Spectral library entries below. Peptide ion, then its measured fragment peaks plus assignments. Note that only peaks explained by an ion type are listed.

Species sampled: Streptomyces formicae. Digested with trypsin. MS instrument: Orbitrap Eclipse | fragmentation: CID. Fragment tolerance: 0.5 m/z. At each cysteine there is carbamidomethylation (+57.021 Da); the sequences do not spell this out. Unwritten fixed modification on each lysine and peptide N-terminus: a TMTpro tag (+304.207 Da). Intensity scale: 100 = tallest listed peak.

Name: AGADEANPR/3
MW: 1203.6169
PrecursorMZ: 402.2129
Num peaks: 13
175.05 43 y1
272.17 38 y2
310.18 25 b4++
351.12 28 y6++
365.68 16 b5-H2O++
374.70 67 b5++
386.16 100 y3
410.30 23 b6++
457.24 57 y4
504.29 43 b3
586.31 12 y5
619.33 20 b4
748.40 17 b5
Assignment confidence: 0.99

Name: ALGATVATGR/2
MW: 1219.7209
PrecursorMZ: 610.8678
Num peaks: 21
333.10 8 y3
348.29 13 a1
376.25 59 b1
404.24 18 y4
489.38 38 b2
546.39 11 b3
589.31 9 a4
599.32 14 b4-H2O
601.85 100 prec-H2O++
617.34 11 b4
675.31 15 y7
700.46 10 b5-H2O
718.38 19 b5
732.38 46 y8
817.45 46 b6
845.42 79 y9
846.36 12 y9 iso1
888.49 35 b7
989.51 20 b8
1028.57 9 b9-H2O
1046.53 10 b9
Assignment confidence: 0.99

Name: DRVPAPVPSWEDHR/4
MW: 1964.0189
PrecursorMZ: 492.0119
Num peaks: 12
312.18 17 y2
422.27 29 b5++
427.17 9 y3
463.69 33 y7++
520.31 100 b7++
556.28 13 y4
612.36 28 b9++
705.42 9 b10++
742.37 6 y5
827.43 4 b12++
829.33 7 y6
926.40 5 y7
Assignment confidence: 0.99